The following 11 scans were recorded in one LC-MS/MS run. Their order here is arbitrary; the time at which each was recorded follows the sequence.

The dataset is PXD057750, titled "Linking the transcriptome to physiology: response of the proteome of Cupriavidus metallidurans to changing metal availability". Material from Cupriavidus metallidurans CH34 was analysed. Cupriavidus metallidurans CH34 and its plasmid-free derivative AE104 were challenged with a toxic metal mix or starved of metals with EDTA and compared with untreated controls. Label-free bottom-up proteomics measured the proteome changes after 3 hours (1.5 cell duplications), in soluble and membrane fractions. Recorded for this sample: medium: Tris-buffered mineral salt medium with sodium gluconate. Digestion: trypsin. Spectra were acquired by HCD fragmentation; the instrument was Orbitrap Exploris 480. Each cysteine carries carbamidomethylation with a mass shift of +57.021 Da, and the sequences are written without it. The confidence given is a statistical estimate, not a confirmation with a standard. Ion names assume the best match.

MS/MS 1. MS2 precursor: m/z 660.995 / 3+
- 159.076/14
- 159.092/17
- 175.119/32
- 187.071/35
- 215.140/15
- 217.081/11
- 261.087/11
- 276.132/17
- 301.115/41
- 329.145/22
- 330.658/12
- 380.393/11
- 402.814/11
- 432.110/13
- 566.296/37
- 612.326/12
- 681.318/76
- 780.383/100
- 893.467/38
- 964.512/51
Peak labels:
y6 780.383
y5 681.318
y8 964.512
b3 301.115
y7 893.467
y4 566.296
b2 187.071
y1 175.119
int(AQE) 329.145
int(FQ) 276.132
a2 159.076
Sequence: GENIAQEFQAIVDEYVR
Chance of being right: 99%
tR = 165.2 min

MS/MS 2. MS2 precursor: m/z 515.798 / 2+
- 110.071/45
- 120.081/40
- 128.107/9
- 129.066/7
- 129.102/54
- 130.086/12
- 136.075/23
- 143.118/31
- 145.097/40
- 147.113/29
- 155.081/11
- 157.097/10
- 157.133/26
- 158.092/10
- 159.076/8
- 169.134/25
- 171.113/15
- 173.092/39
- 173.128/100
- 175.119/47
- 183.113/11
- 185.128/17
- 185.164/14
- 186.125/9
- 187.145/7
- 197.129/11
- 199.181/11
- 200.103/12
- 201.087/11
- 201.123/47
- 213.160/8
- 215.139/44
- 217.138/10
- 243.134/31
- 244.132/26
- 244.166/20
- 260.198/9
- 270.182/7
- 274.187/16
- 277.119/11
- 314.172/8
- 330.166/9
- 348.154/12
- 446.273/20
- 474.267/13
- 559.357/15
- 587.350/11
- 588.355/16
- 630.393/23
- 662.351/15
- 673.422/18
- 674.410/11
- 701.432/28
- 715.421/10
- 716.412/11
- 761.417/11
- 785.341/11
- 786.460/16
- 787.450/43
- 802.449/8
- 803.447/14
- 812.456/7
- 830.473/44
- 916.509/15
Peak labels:
a2 173.128
y1 175.119
b2 201.123
y8 830.473
y7 701.432
y6 630.393
y4 446.273
y2 274.187
y5 559.357
b2-H2O 183.113
y1-NH3 158.092
b3 330.166
int(LEA) 314.172
y8-H2O 812.456
Sequence: SLEAAITAVR
Chance of being right: 99%
tR = 66.7 min

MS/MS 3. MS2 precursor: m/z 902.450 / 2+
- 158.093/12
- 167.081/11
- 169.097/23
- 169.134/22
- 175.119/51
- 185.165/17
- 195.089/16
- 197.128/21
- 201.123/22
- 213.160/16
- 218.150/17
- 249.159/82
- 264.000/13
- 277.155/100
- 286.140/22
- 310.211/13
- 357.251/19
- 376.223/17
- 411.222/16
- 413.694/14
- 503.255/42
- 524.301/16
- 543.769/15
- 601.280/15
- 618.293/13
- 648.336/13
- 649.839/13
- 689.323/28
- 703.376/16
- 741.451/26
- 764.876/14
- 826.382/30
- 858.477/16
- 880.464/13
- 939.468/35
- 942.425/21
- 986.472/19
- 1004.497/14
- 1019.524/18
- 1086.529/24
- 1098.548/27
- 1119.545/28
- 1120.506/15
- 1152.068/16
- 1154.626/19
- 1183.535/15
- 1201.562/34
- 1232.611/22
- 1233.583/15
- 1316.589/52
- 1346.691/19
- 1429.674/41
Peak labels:
b2 277.155
a2 249.159
y1 175.119
y4 503.255
y8 939.468
y7 826.382
y6 689.323
y9 1086.529
int(IV-CO) 185.165
b3 376.223
int(IV) 213.160
y9(2+) 543.769
y7(2+) 413.694
y1-NH3 158.093
Sequence: YIVIDNFLHADQAER
Chance of being right: 90%
tR = 104.8 min

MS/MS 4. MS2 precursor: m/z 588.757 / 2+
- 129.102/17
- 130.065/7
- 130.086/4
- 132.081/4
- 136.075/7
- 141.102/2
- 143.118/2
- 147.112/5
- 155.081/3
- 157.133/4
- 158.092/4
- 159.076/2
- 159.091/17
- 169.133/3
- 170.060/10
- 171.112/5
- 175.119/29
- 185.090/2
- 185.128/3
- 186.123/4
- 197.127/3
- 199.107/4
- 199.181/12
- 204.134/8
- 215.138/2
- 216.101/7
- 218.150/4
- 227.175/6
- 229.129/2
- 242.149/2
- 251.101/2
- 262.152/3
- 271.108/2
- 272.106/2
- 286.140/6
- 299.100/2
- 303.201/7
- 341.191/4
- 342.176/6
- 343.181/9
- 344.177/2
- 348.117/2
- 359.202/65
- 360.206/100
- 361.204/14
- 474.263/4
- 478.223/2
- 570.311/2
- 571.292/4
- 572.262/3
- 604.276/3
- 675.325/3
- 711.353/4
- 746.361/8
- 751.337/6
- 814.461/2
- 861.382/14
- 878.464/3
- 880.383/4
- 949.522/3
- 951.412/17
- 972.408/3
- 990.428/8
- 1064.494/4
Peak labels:
y1 175.119
Imm-W 159.091
y7 861.382
y2 361.204
y6 746.361
y8 990.428
y1-NH3 158.092
y5 675.325
y4 604.276
y8-H2O 972.408
y2-NH3 344.177
Sequence: WEDAANEWR
Chance of being right: 99%
Looks chimeric with: ILAESWSESR/2 at m/z 589.30, with b2 227.175, y2 262.152, y4 478.223, y6 751.337, y7 880.383, y8 951.412
tR = 51.2 min

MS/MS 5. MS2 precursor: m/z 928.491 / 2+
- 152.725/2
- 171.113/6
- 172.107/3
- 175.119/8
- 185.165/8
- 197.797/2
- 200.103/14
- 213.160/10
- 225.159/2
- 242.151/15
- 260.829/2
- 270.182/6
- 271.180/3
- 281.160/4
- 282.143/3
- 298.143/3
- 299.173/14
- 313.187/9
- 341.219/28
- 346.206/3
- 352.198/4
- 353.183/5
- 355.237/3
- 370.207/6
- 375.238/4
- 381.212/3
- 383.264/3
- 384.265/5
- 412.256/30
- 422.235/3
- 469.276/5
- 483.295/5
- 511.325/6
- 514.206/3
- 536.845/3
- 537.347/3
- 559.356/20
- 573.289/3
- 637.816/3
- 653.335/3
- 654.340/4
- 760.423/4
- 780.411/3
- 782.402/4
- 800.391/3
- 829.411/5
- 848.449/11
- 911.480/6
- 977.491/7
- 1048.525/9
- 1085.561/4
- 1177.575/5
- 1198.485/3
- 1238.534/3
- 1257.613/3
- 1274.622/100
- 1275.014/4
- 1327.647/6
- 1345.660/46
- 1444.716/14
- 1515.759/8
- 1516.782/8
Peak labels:
y12 1274.622
y13 1345.660
b4 412.256
b3 341.219
y5 559.356
int(LQ) 242.151
int(QAV) 299.173
int(QA) 200.103
y8 848.449
b2 213.160
int(LQA) 313.187
y10 1048.525
a2 185.165
y15 1515.759
y1 175.119
y9 977.491
int(AV) 171.113
int(QAVA) 370.207
b5 511.325
y13-H2O 1327.647
y11 1177.575
y3 375.238
y12(2+) 637.816
y2-NH3 271.180
int(QA-CO) 172.107
Sequence: VLQAVAPEAESSDAISLR
Chance of being right: 99%
tR = 82.4 min

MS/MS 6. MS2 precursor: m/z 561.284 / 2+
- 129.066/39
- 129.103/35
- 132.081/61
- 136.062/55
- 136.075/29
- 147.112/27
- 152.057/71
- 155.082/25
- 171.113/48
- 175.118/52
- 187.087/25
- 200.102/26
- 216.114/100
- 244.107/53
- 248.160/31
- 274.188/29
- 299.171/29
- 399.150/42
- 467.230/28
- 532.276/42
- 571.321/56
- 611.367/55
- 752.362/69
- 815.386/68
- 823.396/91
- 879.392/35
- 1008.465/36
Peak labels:
y7 823.396
y6 752.362
y1 175.118
b2 171.113
y4 532.276
y9 1008.465
y2 274.188
Imm-Y 136.075
b3 299.171
y8-H2O(2+) 467.230
Sequence: LGQAGYEEVR
Chance of being right: 99%
tR = 32.7 min

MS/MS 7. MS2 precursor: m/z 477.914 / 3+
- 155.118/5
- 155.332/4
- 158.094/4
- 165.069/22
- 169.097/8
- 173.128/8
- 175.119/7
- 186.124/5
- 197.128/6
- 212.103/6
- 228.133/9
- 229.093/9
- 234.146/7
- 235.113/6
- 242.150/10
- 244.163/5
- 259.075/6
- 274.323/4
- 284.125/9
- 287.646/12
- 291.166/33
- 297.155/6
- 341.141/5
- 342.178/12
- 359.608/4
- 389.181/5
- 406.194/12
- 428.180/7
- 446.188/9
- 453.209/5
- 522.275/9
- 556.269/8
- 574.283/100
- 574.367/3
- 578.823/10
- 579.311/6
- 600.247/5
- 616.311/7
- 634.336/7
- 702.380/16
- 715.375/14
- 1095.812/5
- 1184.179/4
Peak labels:
y6 574.283
y3 291.166
y7 702.380
int(LNN) 342.178
y4 406.194
y6(2+) 287.646
int(QL) 242.150
y11(2+) 578.823
int(NN) 229.093
int(PAD) 284.125
y10(2+) 522.275
int(LN) 228.133
y6-H2O 556.269
int(PA) 169.097
y12-NH3(2+) 634.336
int(PADGS) 428.180
y2 234.146
b2-NH3 259.075
b2-CH4SO 212.103
b5-NH3 600.247
b3 389.181
Sequence: M[Oxidation]QLNNLKPADGSK
Chance of being right: 99%
tR = 26.0 min

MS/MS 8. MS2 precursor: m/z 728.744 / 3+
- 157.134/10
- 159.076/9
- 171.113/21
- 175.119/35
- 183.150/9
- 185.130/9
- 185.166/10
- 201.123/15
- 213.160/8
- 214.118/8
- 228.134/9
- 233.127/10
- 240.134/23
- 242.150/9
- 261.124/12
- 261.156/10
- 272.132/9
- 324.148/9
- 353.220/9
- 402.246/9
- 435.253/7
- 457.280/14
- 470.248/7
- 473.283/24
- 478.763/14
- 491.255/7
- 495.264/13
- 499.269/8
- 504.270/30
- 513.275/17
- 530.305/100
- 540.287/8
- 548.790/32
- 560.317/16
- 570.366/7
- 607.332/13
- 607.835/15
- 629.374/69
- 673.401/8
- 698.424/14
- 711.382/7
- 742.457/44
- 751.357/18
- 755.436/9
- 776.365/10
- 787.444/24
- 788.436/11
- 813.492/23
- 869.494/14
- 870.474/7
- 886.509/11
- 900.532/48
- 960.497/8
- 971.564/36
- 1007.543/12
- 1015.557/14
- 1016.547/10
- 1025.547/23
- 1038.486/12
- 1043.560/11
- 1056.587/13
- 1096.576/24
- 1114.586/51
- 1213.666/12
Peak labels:
y5 530.305
y6 629.374
b11 1114.586
y9 900.532
y7 742.457
y10 971.564
y1 175.119
y4 473.283
b11-H2O 1096.576
b10-H2O 1025.547
y8 813.492
int(AV) 171.113
y5-NH3 513.275
b6 698.424
a10 1015.557
b4 457.280
b8 869.494
b12 1213.666
b10 1043.560
int(VL-CO) 185.166
int(AL-CO) 157.134
int(IN) 228.134
y3 402.246
int(AL) 185.130
int(LQ) 242.150
int(SA) 159.076
a2 183.150
int(VL) 213.160
b5 570.366
Sequence: IPFVLQGNSSAVASALVGAINR
Chance of being right: 98%
tR = 146.0 min

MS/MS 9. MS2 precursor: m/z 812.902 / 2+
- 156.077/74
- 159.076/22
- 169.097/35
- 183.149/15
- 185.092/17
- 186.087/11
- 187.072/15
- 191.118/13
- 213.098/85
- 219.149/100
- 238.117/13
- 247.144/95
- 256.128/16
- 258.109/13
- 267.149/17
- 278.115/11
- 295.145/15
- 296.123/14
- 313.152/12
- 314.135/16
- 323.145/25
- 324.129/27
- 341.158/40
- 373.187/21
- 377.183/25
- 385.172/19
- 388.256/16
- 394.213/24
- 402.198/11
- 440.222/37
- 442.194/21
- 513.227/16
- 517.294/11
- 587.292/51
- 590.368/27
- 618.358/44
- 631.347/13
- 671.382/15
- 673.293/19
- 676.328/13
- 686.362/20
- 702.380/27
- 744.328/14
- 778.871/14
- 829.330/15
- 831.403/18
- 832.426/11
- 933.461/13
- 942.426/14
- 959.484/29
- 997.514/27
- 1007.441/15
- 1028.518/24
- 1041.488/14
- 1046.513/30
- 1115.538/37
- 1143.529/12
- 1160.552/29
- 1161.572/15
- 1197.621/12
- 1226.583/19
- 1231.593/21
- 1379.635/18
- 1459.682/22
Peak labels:
a2 219.149
b2 247.144
y11 1046.513
y12 1160.552
y10 959.484
y7 702.380
b3 394.213
y13 1231.593
y4 388.256
y6 631.347
int(GAE) 258.109
y12-NH3 1143.529
y5 517.294
Sequence: VFFANSGAEANEGAIK
Chance of being right: 99%
tR = 66.1 min

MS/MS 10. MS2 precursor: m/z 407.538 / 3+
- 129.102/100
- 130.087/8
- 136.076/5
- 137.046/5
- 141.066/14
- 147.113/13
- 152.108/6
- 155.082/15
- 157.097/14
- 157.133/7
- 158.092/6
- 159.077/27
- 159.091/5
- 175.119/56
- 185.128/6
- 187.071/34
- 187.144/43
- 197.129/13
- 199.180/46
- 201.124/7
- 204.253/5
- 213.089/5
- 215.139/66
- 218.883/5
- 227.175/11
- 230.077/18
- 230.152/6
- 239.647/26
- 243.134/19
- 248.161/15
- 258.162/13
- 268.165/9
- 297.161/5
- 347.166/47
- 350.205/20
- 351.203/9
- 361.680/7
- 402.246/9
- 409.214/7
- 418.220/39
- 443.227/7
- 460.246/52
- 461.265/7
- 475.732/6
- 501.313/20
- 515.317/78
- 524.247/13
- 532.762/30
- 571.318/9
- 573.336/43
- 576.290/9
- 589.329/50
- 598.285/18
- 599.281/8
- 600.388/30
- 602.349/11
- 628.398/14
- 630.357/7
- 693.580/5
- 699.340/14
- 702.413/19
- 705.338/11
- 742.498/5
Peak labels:
a2 129.102
y1 175.119
y6(2+) 418.220
y8(2+) 532.762
y3(2+) 239.647
b2 157.097
y8-NH3(2+) 524.247
y5-NH3 705.338
y4-NH3 576.290
y6-H2O(2+) 409.214
y5(2+) 361.680
y3-NH3 461.265
y7(2+) 475.732
y1-NH3 158.092
y4(2+) 297.161
Sequence: GVNDLEDFRR
Chance of being right: 99%
tR = 45.7 min

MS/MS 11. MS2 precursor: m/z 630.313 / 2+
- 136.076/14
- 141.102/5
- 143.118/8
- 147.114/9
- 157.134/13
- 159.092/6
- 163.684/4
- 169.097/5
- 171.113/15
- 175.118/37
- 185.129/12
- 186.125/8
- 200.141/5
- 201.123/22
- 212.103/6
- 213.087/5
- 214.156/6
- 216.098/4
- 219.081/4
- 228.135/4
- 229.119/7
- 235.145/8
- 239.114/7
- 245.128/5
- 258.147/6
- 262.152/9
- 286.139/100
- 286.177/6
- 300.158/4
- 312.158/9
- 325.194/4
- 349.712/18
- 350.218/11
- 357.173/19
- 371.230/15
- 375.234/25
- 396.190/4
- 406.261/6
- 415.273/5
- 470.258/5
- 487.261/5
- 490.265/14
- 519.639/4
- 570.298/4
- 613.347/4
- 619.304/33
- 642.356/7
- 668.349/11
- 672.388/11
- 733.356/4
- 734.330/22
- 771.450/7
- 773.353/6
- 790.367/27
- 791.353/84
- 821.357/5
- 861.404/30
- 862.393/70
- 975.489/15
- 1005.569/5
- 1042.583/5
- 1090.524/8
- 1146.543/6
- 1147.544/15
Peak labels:
b3 286.139
y1 175.118
y5 619.304
y8 861.404
y7 790.367
y3 375.234
b2 171.113
y4 490.265
y2 262.152
a2 143.118
a3 258.147
y11 1146.543
y7-NH3 773.353
b5 470.258
y2-NH3 245.128
y6 733.356
Sequence: LGDLAGNEDLSR
Chance of being right: 99%
tR = 49.3 min